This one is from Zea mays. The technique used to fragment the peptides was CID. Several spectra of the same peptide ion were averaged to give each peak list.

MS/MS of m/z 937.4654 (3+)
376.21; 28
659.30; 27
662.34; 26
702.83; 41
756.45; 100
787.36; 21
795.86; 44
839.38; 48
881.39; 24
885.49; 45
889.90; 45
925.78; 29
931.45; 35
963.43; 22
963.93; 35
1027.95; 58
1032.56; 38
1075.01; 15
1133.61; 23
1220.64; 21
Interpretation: KYDGVVHC[+57.0215]TVGTSWSTFEPVLAATGK
How sure: probable, 90%
Formula: C126H192N32O39S
Bonds covered: 9 of 25
Order taken from the database: K1-V6, H7-T12, P19-A22, A23-K26
Identified fragments: 756.45 (y8+), 1027.95 (b18++), 839.38 (b15++), 885.49 (y9+), 889.90 (b16++), 795.86 (b14++), 702.83 (b13++), 1032.56 (y10+), 931.45 (prec-H2O+++), 963.93 (b17++ iso1), 376.21 (y4+), 659.30 (b12++), 662.34 (b6+), 881.39 (b16-NH3++), 1133.61 (y11+), 963.43 (b17++), 1220.64 (y12+), 1075.01 (y20++)